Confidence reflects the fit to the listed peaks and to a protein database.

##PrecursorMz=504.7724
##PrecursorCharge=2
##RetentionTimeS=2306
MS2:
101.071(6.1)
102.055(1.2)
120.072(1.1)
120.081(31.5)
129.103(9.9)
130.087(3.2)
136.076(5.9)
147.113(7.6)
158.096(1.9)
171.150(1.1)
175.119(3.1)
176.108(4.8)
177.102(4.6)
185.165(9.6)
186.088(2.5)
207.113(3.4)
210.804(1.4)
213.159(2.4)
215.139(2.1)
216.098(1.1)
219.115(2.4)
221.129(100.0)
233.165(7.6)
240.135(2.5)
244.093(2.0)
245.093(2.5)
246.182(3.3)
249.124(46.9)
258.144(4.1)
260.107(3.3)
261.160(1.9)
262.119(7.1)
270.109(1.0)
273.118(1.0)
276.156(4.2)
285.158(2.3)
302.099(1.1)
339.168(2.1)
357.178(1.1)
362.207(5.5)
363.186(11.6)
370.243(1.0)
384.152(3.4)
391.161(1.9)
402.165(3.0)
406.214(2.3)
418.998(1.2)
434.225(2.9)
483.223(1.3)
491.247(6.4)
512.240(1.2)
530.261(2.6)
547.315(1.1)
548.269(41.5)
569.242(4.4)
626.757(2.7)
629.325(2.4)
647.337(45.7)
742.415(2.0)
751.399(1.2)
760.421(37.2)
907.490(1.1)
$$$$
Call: TFIVGGASEK (confidence 99%)
Modifications: none | Precursor mass error: +1.5 ppm | Matched intensity: 82% | Bonds covered: 9 of 9 | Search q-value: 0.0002 | Taxon: Clostridioides difficile | Measured neutral mass: 1007.530 Da | Stretches of unproven order: none
Marked peaks: 102.055 (imm. E) | 120.081 (imm. F) | 129.103 (y1-H2O+) | 130.087 (y1-NH3+) | 147.113 (y1+) | 185.165 (internal-IV-CO) | 186.088 (internal-GGA) | 213.159 (internal-IV) | 216.098 (internal-GAS) | 221.129 (a2+) | 233.165 (internal-FI-CO) | 249.124 (b2+) | 258.144 (y2-H2O+) | 261.160 (internal-FI) | 273.118 (internal-GGAS) | 276.156 (y2+) | 285.158 (internal-VGGA) | 362.207 (b3+) | 363.186 (y3+) | 434.225 (y4+) | 491.247 (y5+) | 530.261 (y6-H2O+) | 548.269 (y6+) | 629.325 (y7-H2O+) | 647.337 (y7+) | 742.415 (y8-H2O+) | 760.421 (y8+) | 907.490 (y9+)

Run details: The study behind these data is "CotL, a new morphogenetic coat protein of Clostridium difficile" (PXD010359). The sample was obtained from Clostridioides difficile 630. Conditions of this sample: strain: 630; material: spores; extract: total spore proteins, urea 8 M. Proteolysis: trypsin. Precursors were fragmented using HCD; instrument: Q Exactive HF.